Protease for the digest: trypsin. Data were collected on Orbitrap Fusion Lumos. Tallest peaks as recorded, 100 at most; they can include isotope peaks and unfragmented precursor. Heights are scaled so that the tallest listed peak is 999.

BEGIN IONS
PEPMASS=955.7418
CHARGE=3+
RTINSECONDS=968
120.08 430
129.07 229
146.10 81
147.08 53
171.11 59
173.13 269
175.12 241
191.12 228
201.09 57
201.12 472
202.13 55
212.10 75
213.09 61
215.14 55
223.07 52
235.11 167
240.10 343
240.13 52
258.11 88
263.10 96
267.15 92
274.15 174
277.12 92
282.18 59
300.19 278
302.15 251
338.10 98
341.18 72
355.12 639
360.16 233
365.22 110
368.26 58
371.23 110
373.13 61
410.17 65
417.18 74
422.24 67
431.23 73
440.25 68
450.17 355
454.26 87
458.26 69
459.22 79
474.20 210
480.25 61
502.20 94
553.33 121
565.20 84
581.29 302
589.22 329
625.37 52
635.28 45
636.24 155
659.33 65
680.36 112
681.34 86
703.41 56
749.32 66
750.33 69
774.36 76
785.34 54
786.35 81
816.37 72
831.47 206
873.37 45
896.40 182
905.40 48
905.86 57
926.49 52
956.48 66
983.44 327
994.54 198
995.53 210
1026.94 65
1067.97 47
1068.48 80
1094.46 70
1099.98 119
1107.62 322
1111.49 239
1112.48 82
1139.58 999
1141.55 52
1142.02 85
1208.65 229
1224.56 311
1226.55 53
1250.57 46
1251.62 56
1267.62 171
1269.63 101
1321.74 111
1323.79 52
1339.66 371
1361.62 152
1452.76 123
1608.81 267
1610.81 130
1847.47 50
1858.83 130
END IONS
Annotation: y1 +R = 175.12 | y3 +C[Carbamidomethyl]D = 450.17 | y4 +D = 565.20 | y5 +A = 636.24 | y6 +I = 749.32 | y7 +F = 896.40 | y8 +S = 983.44 | y9 +Q = 1111.49 | y10 +L = 1224.56 | y11 +H = 1361.62 | y18 2+ = 1099.98 | b2 +EQ = 258.11 | b3 +D = 373.13 | y9-NH3 = 1094.46 | y16-CH4SO = 1858.83 | b2-H2O = 240.10 | b3-H2O = 355.12 | b4-H2O = 502.20 | b19-H2O 2+ = 1142.02 | internal DFF = 410.17 | immonium F = 120.08
Interpretation: EQDFFFELDAM[Oxidation]DHLQSFIADC[Carbamidomethyl]DR [very high, 99%]
Monoisotopic mass: 2864.2058 Da
Precursor mass error: -0.8 ppm
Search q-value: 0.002
Precursor neutral mass: 2864.204 Da